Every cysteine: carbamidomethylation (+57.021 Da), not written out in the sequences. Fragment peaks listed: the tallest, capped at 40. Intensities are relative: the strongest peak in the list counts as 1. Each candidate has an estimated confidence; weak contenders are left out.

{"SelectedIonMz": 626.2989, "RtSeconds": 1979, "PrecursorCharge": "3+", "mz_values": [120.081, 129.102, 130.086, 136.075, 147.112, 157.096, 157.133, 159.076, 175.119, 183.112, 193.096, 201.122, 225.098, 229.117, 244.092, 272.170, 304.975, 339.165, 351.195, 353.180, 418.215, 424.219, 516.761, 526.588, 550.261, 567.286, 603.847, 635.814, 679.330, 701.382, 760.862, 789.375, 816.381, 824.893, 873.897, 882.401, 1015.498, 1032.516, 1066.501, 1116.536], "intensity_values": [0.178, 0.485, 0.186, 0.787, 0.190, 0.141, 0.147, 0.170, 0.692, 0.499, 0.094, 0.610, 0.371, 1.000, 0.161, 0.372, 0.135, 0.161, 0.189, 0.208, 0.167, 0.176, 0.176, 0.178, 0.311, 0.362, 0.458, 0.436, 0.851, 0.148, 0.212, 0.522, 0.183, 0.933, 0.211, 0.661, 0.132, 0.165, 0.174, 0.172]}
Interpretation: LN(deam)AGYSHTTTEWSRPR - 0.99
Mods: deamidation on N2; Formula: C81H121N25O27; Calculated monoisotopic mass: 1875.8864 Da; Precursor mass error: -6.1 ppm; Matched intensity: 75%; Backbone bonds with an ion: 11 of 15; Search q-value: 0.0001; Species: Mus musculus; Observed mass: 1875.875 Da
Assigned peaks:
136.075  imm Y
175.119  y1+
201.122  a2+
225.098  internal-SH
229.117  b2+
244.092  internal-N(deam)AG
272.170  y2+
339.165  b4-H2O+
351.195  y5++
516.761  y8++
526.588  y13+++
550.261  y14+++
567.286  y9++
635.814  y10++
679.330  y11++
701.382  y5+
760.862  y12++
789.375  y13++
816.381  y14-NH3++
824.893  y14++
873.897  y15-NH3++
882.401  y15++
1015.498  y8-NH3+
1032.516  y8+
1116.536  y9-NH3+

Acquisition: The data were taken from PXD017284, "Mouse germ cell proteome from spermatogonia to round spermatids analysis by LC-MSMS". The sample was obtained from Mus musculus. Recorded for this sample: material: male germ cells; fraction: fraction 3. The sample was digested using trypsin. The fragmentation method was HCD, and the measurements were made on Q Exactive HF.